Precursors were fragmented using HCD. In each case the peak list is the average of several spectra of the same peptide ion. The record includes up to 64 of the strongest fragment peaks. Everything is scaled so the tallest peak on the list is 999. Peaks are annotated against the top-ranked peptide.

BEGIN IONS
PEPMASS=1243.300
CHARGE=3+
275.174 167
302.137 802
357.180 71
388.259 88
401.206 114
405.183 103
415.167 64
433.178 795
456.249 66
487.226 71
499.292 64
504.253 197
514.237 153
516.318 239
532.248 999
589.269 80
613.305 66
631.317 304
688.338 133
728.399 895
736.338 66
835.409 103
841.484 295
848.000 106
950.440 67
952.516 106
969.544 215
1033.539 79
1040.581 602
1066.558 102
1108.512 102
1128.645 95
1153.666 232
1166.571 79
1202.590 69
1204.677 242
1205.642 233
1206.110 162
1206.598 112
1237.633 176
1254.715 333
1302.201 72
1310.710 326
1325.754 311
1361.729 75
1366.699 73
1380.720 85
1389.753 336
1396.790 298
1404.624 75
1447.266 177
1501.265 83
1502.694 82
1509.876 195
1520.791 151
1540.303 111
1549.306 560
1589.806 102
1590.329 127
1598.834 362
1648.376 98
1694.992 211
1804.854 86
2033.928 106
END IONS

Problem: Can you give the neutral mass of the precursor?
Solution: 3726.878 Da. Working: subtract the proton mass 1.00728 from the m/z, then multiply by 3.

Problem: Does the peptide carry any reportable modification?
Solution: No reportable modification.

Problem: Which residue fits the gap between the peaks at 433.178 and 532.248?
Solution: They sit 99.070 apart, and that matches valine (V) (residue mass 99.068).

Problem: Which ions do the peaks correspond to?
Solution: y3 (275.174), y4 (388.259), y5 (516.318), y7 (728.399), y8 (841.484), y9 (969.544), y10 (1040.581), y11 (1153.666), y12 (1254.715), y13 (1325.754), y14 (1396.790), y15 (1509.876), y17 (1694.992), y17++ (848.000), y24++ (1204.677), y26++ (1310.710), y28++ (1389.753), y29++ (1447.266), y30++ (1520.791), y32++ (1598.834), y33++ (1648.376), b3 (302.137), b4 (433.178), b5 (532.248), b6 (631.317), b7 (688.338), b8 (835.409), b9 (950.440), b11 (1108.512), b18 (1804.854), b20 (2033.928), b23++ (1166.571), y5-NH3 (499.292), y9-NH3 (952.516), y26-NH3++ (1302.201), y32-NH3++ (1590.329), b4-H2O (415.167), b5-H2O (514.237), b6-H2O (613.305), a4 (405.183), a5 (504.253), internal-DQI (357.180)

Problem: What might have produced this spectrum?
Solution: SDVMVVGFDGTPDGEKAVNDGKLAATIAQLPDQIGAK
Match confidence: very high
Other contenders: none

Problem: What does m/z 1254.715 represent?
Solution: m/z 1254.715 is identified as y12, representing the last 12 residues (TIAQLPDQIGAK), charge 1+.

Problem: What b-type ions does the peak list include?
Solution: b3, b4, b5, b6, b7, b8, b9, b11, b18, b20 and b23.

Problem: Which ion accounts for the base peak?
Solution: Ion: b5. m/z: 532.248. Corresponds to the first 5 residues (SDVMV), charge 1+.

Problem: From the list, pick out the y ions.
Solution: y3, y4, y5, y7, y8, y9, y10, y11, y12, y13, y14, y15, y17, y24, y26, y28, y29, y30, y32 and y33.